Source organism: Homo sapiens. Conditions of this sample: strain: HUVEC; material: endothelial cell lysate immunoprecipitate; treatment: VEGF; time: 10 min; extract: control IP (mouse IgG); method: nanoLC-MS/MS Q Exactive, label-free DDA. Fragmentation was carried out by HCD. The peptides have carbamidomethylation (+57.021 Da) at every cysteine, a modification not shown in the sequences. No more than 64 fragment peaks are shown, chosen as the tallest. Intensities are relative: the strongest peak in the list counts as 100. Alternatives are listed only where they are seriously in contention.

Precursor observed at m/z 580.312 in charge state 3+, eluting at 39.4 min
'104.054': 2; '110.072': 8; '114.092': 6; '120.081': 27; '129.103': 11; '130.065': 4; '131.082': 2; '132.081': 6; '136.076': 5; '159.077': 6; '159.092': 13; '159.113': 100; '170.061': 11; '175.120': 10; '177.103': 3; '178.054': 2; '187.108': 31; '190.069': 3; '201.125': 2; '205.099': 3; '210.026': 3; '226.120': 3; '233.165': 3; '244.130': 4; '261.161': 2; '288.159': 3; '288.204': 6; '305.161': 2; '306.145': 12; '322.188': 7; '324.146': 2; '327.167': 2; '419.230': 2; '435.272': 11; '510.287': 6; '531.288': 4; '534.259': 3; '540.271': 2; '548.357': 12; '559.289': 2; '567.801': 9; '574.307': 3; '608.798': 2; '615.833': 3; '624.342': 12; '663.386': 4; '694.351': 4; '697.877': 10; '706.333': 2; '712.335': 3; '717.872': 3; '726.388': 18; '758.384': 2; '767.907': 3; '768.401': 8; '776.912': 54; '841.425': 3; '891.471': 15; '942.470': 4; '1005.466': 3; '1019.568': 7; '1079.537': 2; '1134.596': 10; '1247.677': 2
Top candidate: SVTGFLDKNNDLLFR
How sure: 0.99
Mods: none
Intensity explained: 78%
From protein: Unconventional myosin-Ic (MYO1C, O00159)
Precursor neutral mass: 1737.914 Da
Ions assigned:
'104.054': 2 = ?; '110.072': 8 = ?; '114.092': 6 = ?; '120.081': 27 = imm(F); '129.103': 11 = ?; '130.065': 4 = ?; '131.082': 2 = internal-TG-CO; '132.081': 6 = ?; '136.076': 5 = ?; '159.077': 6 = internal-TG; '159.092': 13 = ?; '159.113': 100 = a2; '170.061': 11 = ?; '175.120': 10 = y1; '177.103': 3 = internal-GF-CO; '178.054': 2 = ?; '187.108': 31 = b2; '190.069': 3 = ?; '201.125': 2 = internal-VT; '205.099': 3 = internal-GF; '210.026': 3 = ?; '226.120': 3 = ?; '233.165': 3 = internal-FL-CO; '244.130': 4 = internal-DK; '261.161': 2 = internal-FL; '288.159': 3 = b3; '288.204': 6 = ?; '305.161': 2 = y2-NH3; '306.145': 12 = internal-TGF; '322.188': 7 = y2; '324.146': 2 = ?; '327.167': 2 = b4-H2O; '419.230': 2 = internal-TGFL; '435.272': 11 = y3; '510.287': 6 = y8++; '531.288': 4 = ?; '534.259': 3 = ?; '540.271': 2 = ?; '548.357': 12 = y4; '559.289': 2 = y9-NH3++; '567.801': 9 = y9++; '574.307': 3 = prec-H2O+++; '608.798': 2 = ?; '615.833': 3 = y10-NH3++; '624.342': 12 = y10++; '663.386': 4 = y5; '694.351': 4 = ?; '697.877': 10 = y11++; '706.333': 2 = ?; '712.335': 3 = ?; '717.872': 3 = y12-NH3++; '726.388': 18 = y12++; '758.384': 2 = ?; '767.907': 3 = y13-H2O++; '768.401': 8 = y13-NH3++; '776.912': 54 = y13++; '841.425': 3 = ?; '891.471': 15 = y7; '942.470': 4 = ?; '1005.466': 3 = ?; '1019.568': 7 = y8; '1079.537': 2 = ?; '1134.596': 10 = y9; '1247.677': 2 = y10
Likely co-fragmented peptide: WDDMEKIWHHTFYNELR (4+, m/z 580.77): y2 = 288.204; y4 = 531.288; y5 = 694.351; y6 = 841.425; y7 = 942.470; y8 = 1079.537